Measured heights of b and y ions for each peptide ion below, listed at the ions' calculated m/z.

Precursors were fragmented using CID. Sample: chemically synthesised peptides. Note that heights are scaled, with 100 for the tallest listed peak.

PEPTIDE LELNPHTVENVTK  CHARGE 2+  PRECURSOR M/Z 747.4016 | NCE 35
243.134; 9% <b2>,
248.160; 4% <y2>,
345.195; 2% <y6++>,
347.229; 3% <y3>,
356.218; 4% <b3>,
403.214; 1% <b7++>,
452.748; 1% <b8++>,
461.272; 10% <y4>,
464.248; 15% <y8++>,
470.261; 13% <b4>,
512.775; 24% <y9++>,
517.269; 3% <b9++>,
567.314; 5% <b5>,
569.796; 11% <y10++>,
574.291; 4% <b10++>,
590.314; 14% <y5>,
623.825; 14% <b11++>,
626.338; 52% <y11++>,
674.349; 7% <b12++>,
689.383; 15% <y6>,
690.859; 9% <y12++>,
704.373; 16% <b6>,
790.430; 31% <y7>,
805.420; 7% <b7>,
904.489; 10% <b8>,
927.489; 9% <y8>,
1024.542; 100% <y9>,
1033.531; 12% <b9>,
1138.585; 12% <y10>,
1147.574; 4% <b10>,
1246.643; 13% <b11>,
1251.669; 5% <y11>,
1347.690; 10% <b12>,
1380.712; 1% <y12>

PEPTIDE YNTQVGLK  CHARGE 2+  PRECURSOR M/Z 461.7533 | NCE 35
147.113; 5% <y1>,
260.197; 2% <y2>,
278.114; 46% <b2>,
317.218; 17% <y3>,
323.200; 1% <y6++>,
379.161; 6% <b3>,
380.222; 1% <y7++>,
416.287; 12% <y4>,
507.220; 3% <b4>,
544.345; 12% <y5>,
606.288; 6% <b5>,
645.393; 100% <y6>,
663.310; 1% <b6>,
759.436; 18% <y7>,
776.394; 6% <b7>

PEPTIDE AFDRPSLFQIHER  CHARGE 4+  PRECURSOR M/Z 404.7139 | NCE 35
147.745; 1% <y3+++>,
175.119; 1% <y1>,
185.440; 1% <y4+++>,
219.113; 4% <b2>,
221.114; 1% <y3++>,
228.126; 1% <y5+++>,
245.624; 1% <b4++>,
277.656; 1% <y4++>,
294.150; 1% <b5++>,
304.162; 1% <y2>,
314.843; 1% <y7+++>,
334.140; 1% <b3>,
337.666; 1% <b6++>,
341.685; 1% <y5++>,
376.205; 1% <y9+++>,
394.208; 1% <b7++>,
415.219; 1% <y6++>,
428.239; 4% <y10+++>,
438.231; 1% <b11+++>,
441.220; 1% <y3>,
466.581; 100% <y11+++>,
471.761; 1% <y7++>,
481.246; 1% <b12+++>,
490.241; 1% <b4>,
515.604; 31% <y12+++>,
531.772; 1% <b9++>,
554.305; 1% <y4>,
563.804; 1% <y9++>,
588.314; 1% <b10++>,
674.326; 1% <b6>,
682.363; 1% <y5>,
699.368; 1% <y11++>,
787.410; 1% <b7>,
829.432; 1% <y6>,
1062.537; 1% <b9>

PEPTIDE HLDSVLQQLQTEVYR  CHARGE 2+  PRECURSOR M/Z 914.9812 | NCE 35
338.182; 12% <y2>,
366.177; 15% <b3>,
397.214; 2% <b7++>,
437.251; 21% <y3>,
453.209; 6% <b4>,
461.243; 1% <b8++>,
518.775; 1% <y8++>,
552.278; 23% <b5>,
566.293; 19% <y4>,
632.338; 1% <b11++>,
639.346; 2% <y10++>,
665.362; 42% <b6>,
667.341; 48% <y5>,
696.859; 1% <b12++>,
732.396; 1% <y12++>,
746.394; 1% <b13++>,
789.910; 1% <y13++>,
793.420; 37% <b7>,
795.400; 58% <y6>,
827.925; 1% <b14++>,
846.452; 4% <y14++>,
908.484; 51% <y7>,
921.479; 8% <b8>,
1034.563; 39% <b9>,
1036.542; 70% <y8>,
1162.621; 30% <b10>,
1164.601; 86% <y9>,
1263.669; 10% <b11>,
1277.685; 100% <y10>,
1376.753; 17% <y11>,
1392.712; 13% <b12>,
1463.785; 41% <y12>,
1491.780; 15% <b13>,
1578.812; 71% <y13>,
1654.844; 8% <b14>,
1691.896; 6% <y14>

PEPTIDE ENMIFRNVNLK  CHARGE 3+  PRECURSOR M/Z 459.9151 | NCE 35
147.113; 4% <y1>,
237.158; 1% <y4++>,
244.093; 3% <b2>,
260.197; 11% <y2>,
294.179; 1% <y5++>,
372.230; 18% <y6++>,
374.240; 14% <y3>,
375.133; 5% <b3>,
396.197; 2% <b6++>,
445.764; 100% <y7++>,
473.308; 7% <y4>,
488.217; 2% <b4>,
502.306; 31% <y8++>,
502.753; 31% <b8++>,
559.774; 6% <b9++>,
567.826; 11% <y9++>,
587.351; 5% <y5>,
616.316; 2% <b10++>,
624.848; 3% <y10++>,
635.286; 1% <b5>,
743.452; 1% <y6>,
791.387; 1% <b6>,
905.430; 1% <b7>,
1004.498; 1% <b8>,
1118.541; 1% <b9>

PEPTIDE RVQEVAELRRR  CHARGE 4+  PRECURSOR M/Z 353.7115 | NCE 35
111.078; 1% <y2+++>,
163.112; 1% <y3+++>,
166.114; 1% <y2++>,
175.119; 1% <y1>,
192.621; 4% <b3++>,
200.807; 2% <y4+++>,
244.164; 1% <y3++>,
256.177; 9% <b2>,
257.143; 5% <b4++>,
267.500; 6% <y6+++>,
300.523; 1% <y7+++>,
300.706; 15% <y4++>,
306.677; 3% <b5++>,
331.220; 1% <y2>,
342.195; 1% <b6++>,
365.228; 9% <y5++>,
384.235; 7% <b3>,
386.223; 1% <y9+++>,
400.746; 100% <y6++>,
413.242; 1% <b10+++>,
419.246; 1% <y10+++>,
450.280; 27% <y7++>,
487.321; 1% <y3>,
513.278; 22% <b4>,
514.802; 22% <y8++>,
541.309; 1% <b9++>,
578.831; 1% <y9++>,
600.405; 1% <y4>,
612.346; 1% <b5>,
683.383; 1% <b6>,
812.426; 1% <b7>

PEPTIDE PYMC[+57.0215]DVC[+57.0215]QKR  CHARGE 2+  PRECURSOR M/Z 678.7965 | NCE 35
261.123; 25% <b2>,
303.214; 4% <y2>,
345.689; 1% <y5++>,
392.164; 9% <b3>,
403.203; 1% <y6++>,
431.272; 10% <y3>,
483.218; 9% <y7++>,
548.738; 100% <y8++>,
552.195; 7% <b4>,
591.303; 33% <y4>,
630.270; 72% <y9++>,
667.221; 28% <b5>,
690.372; 49% <y5>,
766.290; 6% <b6>,
805.398; 38% <y6>,
926.320; 3% <b7>,
965.429; 64% <y7>,
1054.379; 4% <b8>,
1096.470; 63% <y8>,
1182.474; 13% <b9>,
1259.533; 7% <y9>

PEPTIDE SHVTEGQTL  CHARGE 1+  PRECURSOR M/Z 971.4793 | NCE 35
324.167; 15% <b3>,
418.230; 1% <y4>,
425.214; 18% <b4>,
547.272; 3% <y5>,
554.257; 32% <b5>,
611.278; 26% <b6>,
648.320; 25% <y6>,
739.337; 100% <b7>,
747.388; 19% <y7>,
840.385; 90% <b8>,
884.447; 1% <y8>

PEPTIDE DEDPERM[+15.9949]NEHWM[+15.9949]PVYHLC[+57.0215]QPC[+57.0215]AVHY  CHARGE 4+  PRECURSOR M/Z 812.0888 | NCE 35
245.077; 2% <b2>,
245.126; 2% <y4++>,
319.140; 31% <y2>,
325.142; 2% <y5++>,
360.104; 5% <b3>,
418.208; 5% <y3>,
445.171; 3% <b7++>,
457.157; 13% <b4>,
483.213; 5% <y11+++>,
489.246; 4% <y4>,
502.193; 4% <b8++>,
516.236; 5% <y12+++>,
517.713; 4% <y8++>,
548.587; 5% <y13+++>,
566.714; 8% <b9++>,
567.221; 8% <b13+++>,
574.255; 27% <y9++>,
586.199; 23% <b5>,
597.599; 6% <y14+++>,
600.244; 5% <b14+++>,
635.244; 32% <b10++>,
642.784; 17% <y10++>,
649.276; 14% <y5>,
654.598; 6% <b15+++>,
659.625; 7% <y15+++>,
700.284; 56% <b16+++>,
705.311; 23% <y16+++>,
724.316; 24% <y11++>,
728.283; 92% <b11++>,
742.300; 19% <b6>,
746.329; 99% <y6>,
748.326; 22% <y17+++>,
773.850; 23% <y12++>,
786.340; 13% <y18+++>,
791.323; 55% <b18+++>,
801.801; 16% <b12++>,
822.377; 29% <y13++>,
835.352; 11% <y19+++>,
850.327; 5% <b13++>,
866.360; 17% <b20+++>,
874.388; 8% <y7>,
887.385; 16% <y20+++>,
889.336; 17% <b7>,
895.894; 26% <y14++>,
899.862; 18% <b14++>,
919.703; 24% <b21+++>,
930.400; 2% <y21+++>,
943.382; 100% <b22+++>,
962.750; 10% <y22+++>,
981.393; 54% <b15++>,
988.934; 23% <y15++>,
1001.093; 8% <y23+++>,
1003.379; 9% <b8>,
1022.091; 7% <b24+++>,
1034.418; 43% <y8>,
1044.107; 3% <y24+++>,
1049.923; 31% <b16++>,
1057.463; 13% <y16++>,
1106.465; 10% <b17++>,
1121.985; 3% <y17++>,
1132.421; 12% <b9>,
1147.502; 15% <y9>,
1186.480; 7% <b18++>,
1250.509; 20% <b19++>,
1252.524; 5% <y19++>,
1269.480; 8% <b10>,
1284.561; 4% <y10>,
1330.574; 8% <y20++>,
1414.570; 2% <b22++>,
1443.622; 1% <y22++>,
1447.625; 1% <y11>,
1455.559; 2% <b11>,
1464.104; 1% <b23++>,
1602.595; 1% <b12>,
1643.746; 1% <y13>,
1699.648; 1% <b13>,
1798.716; 1% <b14>